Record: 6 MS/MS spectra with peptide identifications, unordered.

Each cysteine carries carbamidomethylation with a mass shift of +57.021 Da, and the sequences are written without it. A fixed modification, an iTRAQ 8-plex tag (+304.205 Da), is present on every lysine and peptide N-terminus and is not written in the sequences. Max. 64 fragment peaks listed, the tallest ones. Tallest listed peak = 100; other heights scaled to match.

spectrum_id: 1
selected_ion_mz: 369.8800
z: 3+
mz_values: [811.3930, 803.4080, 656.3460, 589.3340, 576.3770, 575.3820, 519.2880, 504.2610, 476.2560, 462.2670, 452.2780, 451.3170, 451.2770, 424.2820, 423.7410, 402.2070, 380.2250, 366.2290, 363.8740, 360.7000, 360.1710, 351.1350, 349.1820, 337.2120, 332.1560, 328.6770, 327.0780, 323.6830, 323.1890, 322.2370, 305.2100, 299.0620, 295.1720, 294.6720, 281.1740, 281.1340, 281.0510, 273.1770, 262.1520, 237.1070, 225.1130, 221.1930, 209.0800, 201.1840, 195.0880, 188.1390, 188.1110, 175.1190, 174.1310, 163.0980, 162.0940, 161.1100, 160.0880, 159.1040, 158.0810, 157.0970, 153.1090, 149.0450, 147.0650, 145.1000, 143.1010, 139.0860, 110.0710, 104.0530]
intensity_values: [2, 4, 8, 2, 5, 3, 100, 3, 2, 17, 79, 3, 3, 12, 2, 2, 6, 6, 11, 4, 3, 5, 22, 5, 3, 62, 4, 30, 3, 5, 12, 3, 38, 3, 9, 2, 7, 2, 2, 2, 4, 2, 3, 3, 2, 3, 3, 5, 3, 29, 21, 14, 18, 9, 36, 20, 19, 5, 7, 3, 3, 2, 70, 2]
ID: FHGISSR
ID confidence: 99%
Elemental formula: C42[13C]7H78N15[15N]O13 | Share of listed intensity explained: 61% | Neutral mass: 1106.618 Da
Matched peaks:
| m/z | ion |
|---|---|
| 519.29 | y5 |
| 452.28 | b1 |
| 110.07 | immonium H |
| 328.68 | y6++ |
| 295.17 | b2++ |
| 323.68 | b3++ |
| 349.18 | y3 |
| 462.27 | y4 |
| 424.28 | a1 |
| 305.21 | cleaved tag |
| 363.87 | prec-H2O+++ |
| 656.35 | y6 |
| 380.23 | b4++ |
| 175.12 | y1 |
| 332.16 | y3-NH3 |
| 262.15 | y2 |
| 195.09 | internal HG |
| 423.74 | b5++ |
| 589.33 | b2 |

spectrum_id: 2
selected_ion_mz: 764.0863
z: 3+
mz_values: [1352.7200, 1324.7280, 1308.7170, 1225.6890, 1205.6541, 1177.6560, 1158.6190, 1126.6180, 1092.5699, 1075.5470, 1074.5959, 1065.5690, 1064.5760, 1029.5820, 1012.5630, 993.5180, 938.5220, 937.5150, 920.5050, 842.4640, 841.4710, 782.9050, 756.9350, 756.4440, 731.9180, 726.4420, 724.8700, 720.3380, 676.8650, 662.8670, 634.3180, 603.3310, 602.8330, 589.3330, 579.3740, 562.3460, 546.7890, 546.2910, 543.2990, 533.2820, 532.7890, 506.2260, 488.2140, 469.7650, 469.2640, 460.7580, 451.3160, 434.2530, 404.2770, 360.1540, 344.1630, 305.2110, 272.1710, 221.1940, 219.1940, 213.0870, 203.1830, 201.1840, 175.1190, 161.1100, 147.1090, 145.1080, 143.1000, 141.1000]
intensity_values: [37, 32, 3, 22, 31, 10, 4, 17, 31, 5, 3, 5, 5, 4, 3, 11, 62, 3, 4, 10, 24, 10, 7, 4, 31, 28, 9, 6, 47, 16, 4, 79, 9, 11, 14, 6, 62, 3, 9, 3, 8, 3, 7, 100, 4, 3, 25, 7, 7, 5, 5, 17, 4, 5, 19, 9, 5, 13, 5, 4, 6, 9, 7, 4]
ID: FRPSGGGELFPDFQK
ID confidence: 99%
Elemental formula: C92[13C]14H160N26[15N]2O28 | Share of listed intensity explained: 69% | Neutral mass: 2289.237 Da
Matched peaks:
| m/z | ion |
|---|---|
| 469.77 | y5++ |
| 603.33 | b9++ |
| 938.52 | y5 |
| 546.79 | b8++ |
| 676.87 | b10++ |
| 1352.72 | b10 |
| 1324.73 | a10 |
| 1092.57 | b8 |
| 1205.65 | b9 |
| 726.44 | y3 |
| 451.32 | y1 |
| 841.47 | y4 |
| 305.21 | cleaved tag |
| 579.37 | y2 |
| 1177.66 | a9 |
| 782.91 | b12++ |
| 543.30 | y6++ |
| 213.09 | internal PD |
| 488.21 | internal PDFQ |
| 562.35 | y2-NH3 |
| 1075.55 | b8-NH3 |
| 360.15 | internal FPD |
| 1064.58 | a8 |
| 920.51 | y5-H2O |
| 460.76 | y5-H2O++ |

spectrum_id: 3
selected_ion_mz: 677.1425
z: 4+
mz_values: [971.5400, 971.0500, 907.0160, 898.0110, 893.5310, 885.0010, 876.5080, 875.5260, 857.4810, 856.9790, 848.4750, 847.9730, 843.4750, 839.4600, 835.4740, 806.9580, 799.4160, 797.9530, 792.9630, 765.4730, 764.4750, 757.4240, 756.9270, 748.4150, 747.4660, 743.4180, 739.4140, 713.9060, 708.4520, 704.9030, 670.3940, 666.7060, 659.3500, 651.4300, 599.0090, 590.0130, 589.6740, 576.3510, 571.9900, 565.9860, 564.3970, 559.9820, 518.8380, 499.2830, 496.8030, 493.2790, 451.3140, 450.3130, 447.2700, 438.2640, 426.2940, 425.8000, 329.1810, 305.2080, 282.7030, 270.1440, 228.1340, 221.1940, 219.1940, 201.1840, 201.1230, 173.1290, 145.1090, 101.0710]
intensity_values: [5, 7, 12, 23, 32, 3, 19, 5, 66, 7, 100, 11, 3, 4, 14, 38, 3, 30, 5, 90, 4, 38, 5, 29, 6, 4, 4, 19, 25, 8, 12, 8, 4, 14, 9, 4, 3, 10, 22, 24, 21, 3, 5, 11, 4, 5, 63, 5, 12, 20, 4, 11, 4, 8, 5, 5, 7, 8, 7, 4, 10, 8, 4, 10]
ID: KIWDSTSSVTVQGGSLK
ID confidence: 99%
Elemental formula: C99[13C]21H201N30[15N]3O36 | Share of listed intensity explained: 78% | Neutral mass: 2704.541 Da
Matched peaks:
| m/z | ion |
|---|---|
| 848.48 | b10-H2O++ |
| 765.47 | y5 |
| 857.48 | b10++ |
| 451.31 | y1 |
| 806.96 | b9++ |
| 757.42 | b8++ |
| 893.53 | y6 |
| 797.95 | b9-H2O++ |
| 748.42 | b8-H2O++ |
| 708.45 | y4 |
| 898.01 | b11-H2O++ |
| 564.40 | y2 |
| 438.26 | y6-H2O++ |
| 876.51 | y6-NH3 |
| 713.91 | b7++ |
| 651.43 | y3 |
| 670.39 | b6++ |
| 447.27 | y6++ |
| 907.02 | b11++ |
| 425.80 | b2++ |
| 101.07 | immonium Q |
| 201.12 | internal VT |
| 576.35 | b4++ |
| 173.13 | internal VT-CO |
| 704.90 | b7-H2O++ |
| 971.05 | b12++ |
| 228.13 | internal VQ |
| 747.47 | y5-H2O |
| 518.84 | b3++ |
| 875.53 | y6-H2O |
| 282.70 | y2++ |
| 329.18 | internal TVQ |
| 496.80 | y7++ |

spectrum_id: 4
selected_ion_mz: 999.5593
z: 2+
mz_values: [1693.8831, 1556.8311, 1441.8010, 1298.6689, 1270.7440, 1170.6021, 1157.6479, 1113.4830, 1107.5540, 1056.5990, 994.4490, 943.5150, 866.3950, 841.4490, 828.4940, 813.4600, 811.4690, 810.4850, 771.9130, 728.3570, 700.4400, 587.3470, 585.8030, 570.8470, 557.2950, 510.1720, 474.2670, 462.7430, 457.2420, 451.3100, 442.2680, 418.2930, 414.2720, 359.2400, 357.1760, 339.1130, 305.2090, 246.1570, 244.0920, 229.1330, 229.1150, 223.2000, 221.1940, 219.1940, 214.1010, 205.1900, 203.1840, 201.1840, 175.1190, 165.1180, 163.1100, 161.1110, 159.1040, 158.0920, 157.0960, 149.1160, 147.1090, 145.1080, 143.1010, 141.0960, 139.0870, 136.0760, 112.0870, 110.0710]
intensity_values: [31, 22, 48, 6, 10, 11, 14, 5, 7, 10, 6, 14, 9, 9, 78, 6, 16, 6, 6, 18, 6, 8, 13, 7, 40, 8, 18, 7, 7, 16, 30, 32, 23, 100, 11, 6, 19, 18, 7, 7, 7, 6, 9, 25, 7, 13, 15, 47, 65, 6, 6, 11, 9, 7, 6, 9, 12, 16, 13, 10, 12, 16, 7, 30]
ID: HDGNLTLDQIIDIAR
ID confidence: 90%
Elemental formula: C79[13C]7H144N25[15N]O28 | Share of listed intensity explained: 61% | Neutral mass: 1997.104 Da
Matched peaks:
| m/z | ion |
|---|---|
| 359.24 | y3 |
| 828.49 | y7 |
| 175.12 | y1 |
| 1441.80 | y13 |
| 557.30 | b2 |
| 442.27 | b1 |
| 110.07 | immonium H |
| 414.27 | a1 |
| 1556.83 | y14 |
| 474.27 | y4 |
| 728.36 | b4 |
| 246.16 | y2 |
| 811.47 | y7-NH3 |
| 1157.65 | y10 |
| 943.52 | y8 |
| 585.80 | b8++ |
| 357.18 | internal LDQ |
| 1170.60 | b8 |
| 1270.74 | y11 |
| 1056.60 | y9 |
| 841.45 | b5 |
| 587.35 | y5 |
| 229.13 | y2-NH3 |
| 457.24 | y4-NH3 |
| 244.09 | internal DQ |
| 112.09 | immonium R-NH3 |
| 158.09 | y1-NH3 |
| 700.44 | y6 |
| 1298.67 | b9 |
| 810.49 | y7-H2O |

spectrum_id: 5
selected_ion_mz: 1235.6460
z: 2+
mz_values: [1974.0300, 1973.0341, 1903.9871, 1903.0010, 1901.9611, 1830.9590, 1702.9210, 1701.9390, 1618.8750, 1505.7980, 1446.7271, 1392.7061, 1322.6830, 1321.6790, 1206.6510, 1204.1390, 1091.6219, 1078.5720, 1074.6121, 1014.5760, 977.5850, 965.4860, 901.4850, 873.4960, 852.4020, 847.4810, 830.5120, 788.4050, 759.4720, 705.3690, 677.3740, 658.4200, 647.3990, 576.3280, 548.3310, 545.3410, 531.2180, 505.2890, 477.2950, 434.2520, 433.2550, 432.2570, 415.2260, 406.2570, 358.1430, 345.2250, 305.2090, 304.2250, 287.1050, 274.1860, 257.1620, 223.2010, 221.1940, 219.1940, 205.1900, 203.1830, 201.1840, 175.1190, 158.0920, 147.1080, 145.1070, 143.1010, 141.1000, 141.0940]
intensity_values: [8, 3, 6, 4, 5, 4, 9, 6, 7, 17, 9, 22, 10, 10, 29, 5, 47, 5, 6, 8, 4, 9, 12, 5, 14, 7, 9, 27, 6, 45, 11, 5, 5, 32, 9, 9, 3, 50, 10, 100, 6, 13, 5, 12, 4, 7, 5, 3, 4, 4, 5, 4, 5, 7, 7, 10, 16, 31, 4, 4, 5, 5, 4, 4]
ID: EAAEM[Oxidation]ILADDNFATIISAVR
ID confidence: 99%
Elemental formula: C100[13C]7H176N27[15N]O36S | Share of listed intensity explained: 77% | Neutral mass: 2469.277 Da
Matched peaks:
| m/z | ion |
|---|---|
| 434.25 | b1 |
| 505.29 | b2 |
| 1091.62 | y10 |
| 705.37 | b4 |
| 576.33 | b3 |
| 175.12 | y1 |
| 1206.65 | y11 |
| 788.41 | b5-CH4SO |
| 1392.71 | y13 |
| 1505.80 | y14 |
| 852.40 | b5 |
| 432.26 | y4 |
| 406.26 | a1 |
| 677.37 | a4 |
| 1322.68 | y12 iso1 |
| 1321.68 | y12 |
| 477.30 | a2 |
| 545.34 | y5 |
| 830.51 | y8 |
| 548.33 | a3 |
| 965.49 | b6 |
| 1014.58 | b7-CH4SO |
| 1618.88 | y15 |
| 345.23 | y3 |
| 759.47 | y7 |
| 1074.61 | y10-NH3 |
| 1078.57 | b7 |
| 257.16 | y2-NH3 |
| 658.42 | y6 |
| 415.23 | y4-NH3 |
| 158.09 | y1-NH3 |
| 977.59 | y9 |
| 274.19 | y2 |
| 1830.96 | y17-CH4SO |
| 1973.03 | y19-CH4SO |

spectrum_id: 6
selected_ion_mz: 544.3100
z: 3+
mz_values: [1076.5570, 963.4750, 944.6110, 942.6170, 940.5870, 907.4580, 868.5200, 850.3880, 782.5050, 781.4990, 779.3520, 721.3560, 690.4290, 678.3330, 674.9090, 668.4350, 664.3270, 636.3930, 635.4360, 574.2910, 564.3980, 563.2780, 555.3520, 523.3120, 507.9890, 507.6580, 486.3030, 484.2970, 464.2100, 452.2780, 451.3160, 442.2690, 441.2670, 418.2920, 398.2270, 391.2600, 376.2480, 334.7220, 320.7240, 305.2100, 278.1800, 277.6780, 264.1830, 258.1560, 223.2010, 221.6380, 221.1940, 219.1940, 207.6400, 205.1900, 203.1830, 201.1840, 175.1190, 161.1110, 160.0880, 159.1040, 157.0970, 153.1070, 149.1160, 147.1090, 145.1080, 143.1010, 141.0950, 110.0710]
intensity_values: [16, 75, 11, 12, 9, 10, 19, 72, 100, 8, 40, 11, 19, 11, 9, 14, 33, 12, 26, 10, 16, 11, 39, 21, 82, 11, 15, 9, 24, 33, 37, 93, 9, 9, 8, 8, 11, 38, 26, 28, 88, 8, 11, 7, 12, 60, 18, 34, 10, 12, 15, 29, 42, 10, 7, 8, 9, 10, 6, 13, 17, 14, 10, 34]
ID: HLILADTVSSDR
ID confidence: 99%
Elemental formula: C63[13C]7H119N20[15N]O23 | Share of listed intensity explained: 47% | Neutral mass: 1629.908 Da
Matched peaks:
| m/z | ion |
|---|---|
| 442.27 | b1 |
| 278.18 | b2++ |
| 963.48 | y9 |
| 850.39 | y8 |
| 221.64 | b1++ |
| 175.12 | y1 |
| 779.35 | y7 |
| 555.35 | b2 |
| 334.72 | b3++ |
| 110.07 | immonium H |
| 664.33 | y6 |
| 305.21 | cleaved tag |
| 464.21 | y4 |
| 1076.56 | y10 |
| 668.44 | b3 |
| 563.28 | y5 |
| 484.30 | b6++ |
| 391.26 | b4++ |

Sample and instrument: The specimen is from Phaeodactylum tricornutum. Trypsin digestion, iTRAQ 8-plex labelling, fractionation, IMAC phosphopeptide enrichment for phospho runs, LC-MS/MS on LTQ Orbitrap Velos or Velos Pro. The proteins had been digested by trypsin. Spectra were acquired on LTQ Orbitrap Velos.